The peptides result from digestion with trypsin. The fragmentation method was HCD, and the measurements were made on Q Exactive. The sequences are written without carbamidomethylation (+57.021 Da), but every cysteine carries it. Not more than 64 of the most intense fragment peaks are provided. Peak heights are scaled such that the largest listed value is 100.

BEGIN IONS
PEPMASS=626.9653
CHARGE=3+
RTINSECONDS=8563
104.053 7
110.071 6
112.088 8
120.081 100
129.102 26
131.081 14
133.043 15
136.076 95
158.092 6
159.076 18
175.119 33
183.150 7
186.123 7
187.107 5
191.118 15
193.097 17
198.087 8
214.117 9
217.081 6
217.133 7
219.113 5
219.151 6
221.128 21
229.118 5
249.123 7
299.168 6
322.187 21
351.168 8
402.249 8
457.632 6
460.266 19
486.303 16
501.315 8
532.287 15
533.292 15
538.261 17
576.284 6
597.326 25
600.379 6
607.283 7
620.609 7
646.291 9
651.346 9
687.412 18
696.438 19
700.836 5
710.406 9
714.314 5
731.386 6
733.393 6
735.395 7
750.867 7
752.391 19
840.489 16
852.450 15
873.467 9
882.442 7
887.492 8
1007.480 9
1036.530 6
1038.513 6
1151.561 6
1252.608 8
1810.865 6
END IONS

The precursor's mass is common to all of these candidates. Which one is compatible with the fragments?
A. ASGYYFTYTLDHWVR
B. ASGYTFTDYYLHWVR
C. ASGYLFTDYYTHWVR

B - ASGYTFTDYYLHWVR.

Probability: 99%
Marked peaks:
  110.071 imm H
  112.088 imm R-17
  120.081 imm F
  131.081 a2
  136.076 imm Y
  158.092 y1-17
  159.076 b2
  175.119 y1
  198.087 b3-18
  217.081 internal TD
  221.128 internal TF-28
  249.123 internal TF
  299.168 y4^2+
  460.266 y3
  576.284 y8^2+
  597.326 y4
  710.406 y5
  750.867 y11^2+
  873.467 y6
  1036.530 y7
  1151.561 y8
  1252.608 y9